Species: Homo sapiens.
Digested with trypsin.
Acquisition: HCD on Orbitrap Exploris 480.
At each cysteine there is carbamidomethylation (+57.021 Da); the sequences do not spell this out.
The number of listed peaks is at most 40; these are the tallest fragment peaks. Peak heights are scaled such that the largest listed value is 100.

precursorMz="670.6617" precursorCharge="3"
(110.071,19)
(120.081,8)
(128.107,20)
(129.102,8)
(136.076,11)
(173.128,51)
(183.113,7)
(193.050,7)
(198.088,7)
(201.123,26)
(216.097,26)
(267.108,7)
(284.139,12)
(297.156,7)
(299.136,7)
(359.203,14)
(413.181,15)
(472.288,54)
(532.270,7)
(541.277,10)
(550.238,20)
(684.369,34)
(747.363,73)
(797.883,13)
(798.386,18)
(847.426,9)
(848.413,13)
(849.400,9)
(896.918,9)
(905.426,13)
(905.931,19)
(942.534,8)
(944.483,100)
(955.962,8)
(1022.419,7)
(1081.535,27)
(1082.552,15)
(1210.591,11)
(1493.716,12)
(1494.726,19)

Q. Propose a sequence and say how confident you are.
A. {"VTNTTPWEHPYPDLPSR": 0.99}

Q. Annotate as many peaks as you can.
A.
110.071: immonium H
136.076: immonium Y
173.128: a2
183.113: b2-H2O
198.088: internal TN-H2O
201.123: b2
216.097: internal TN
267.108: internal EH
284.139: internal PW
297.156: b3-H2O
359.203: y3
413.181: internal PWE
472.288: y4
532.270: y9-H2O(2+)
541.277: y9(2+)
550.238: internal PWEH
684.369: y6
747.363: y12(2+)
797.883: y13(2+)
798.386: y13(2+) M+1
847.426: y7
848.413: y14(2+)
896.918: y15-NH3(2+)
905.426: y15(2+)
905.931: y15(2+) M+1
944.483: y8
955.962: y16(2+)
1081.535: y9
1210.591: y10
1493.716: y12
1494.726: y12 M+1

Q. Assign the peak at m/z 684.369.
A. The peak at m/z 684.369 is the ion y6, which here means the last 6 residues (PDLPSR), charge 1+.

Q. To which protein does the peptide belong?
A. Tripartite motif-containing protein 16-like protein (TRIM16L, Q309B1), residues 179 to 195 (shared; other genes: 1).